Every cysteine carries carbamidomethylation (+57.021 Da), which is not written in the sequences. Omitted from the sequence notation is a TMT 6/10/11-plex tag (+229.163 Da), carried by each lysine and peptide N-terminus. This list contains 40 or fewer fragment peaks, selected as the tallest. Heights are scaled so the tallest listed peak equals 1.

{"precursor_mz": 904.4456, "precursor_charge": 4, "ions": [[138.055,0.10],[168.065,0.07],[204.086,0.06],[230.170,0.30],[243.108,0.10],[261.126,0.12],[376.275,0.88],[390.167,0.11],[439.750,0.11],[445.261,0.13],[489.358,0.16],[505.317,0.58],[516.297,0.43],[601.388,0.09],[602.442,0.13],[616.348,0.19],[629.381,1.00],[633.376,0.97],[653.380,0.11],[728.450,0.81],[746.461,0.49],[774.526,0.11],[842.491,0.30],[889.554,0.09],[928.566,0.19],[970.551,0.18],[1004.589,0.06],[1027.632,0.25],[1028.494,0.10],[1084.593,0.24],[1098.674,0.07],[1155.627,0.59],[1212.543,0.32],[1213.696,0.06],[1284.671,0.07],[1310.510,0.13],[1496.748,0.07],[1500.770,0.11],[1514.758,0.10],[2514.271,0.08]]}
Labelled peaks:
mz,ion
629.38,b4+
633.38,y3+
376.28,y1+
728.45,b5+
1155.63,b9+
505.32,y2+
746.46,y4+
516.30,b3+
230.17,intact tag
842.49,b6+
1027.63,y7-H3PO4+
1084.59,b8+
616.35,y3-NH3+
928.57,y6-H3PO4+
970.55,b7+
445.26,b2+
261.13,internal-LM(ox)
390.17,internal-ELM(ox)
1500.77,y12-H3PO4+
1514.76,b12+
243.11,internal-NQ
601.39,a4+
1098.67,y8-H3PO4+
1496.75,b12-H2O+
1284.67,b10+
1213.70,y9-H3PO4+
Candidate peptides: {"SQAIVNQNAETELM(ox)LEGDDDAVS(ph)LLQEK": 0.99}
PTMs: oxidation on M14 and phosphorylation on S23 | Molecular formula: C143[13C]8H251N36[15N]2O59PS | Share of listed intensity explained: 84% | Bonds covered: 14 of 27 | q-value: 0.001 | Protein match: Neurobeachin (NBEA, Q8NFP9) | Position in protein: 2116-2143 | Taxon: Homo sapiens

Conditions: The sample derives from Homo sapiens. Proteolytic enzyme: trypsin. What were the spectra measured on? Q Exactive. The peak lists were processed by MaxQuant, which moves fragments of known charge to their 1+ m/z.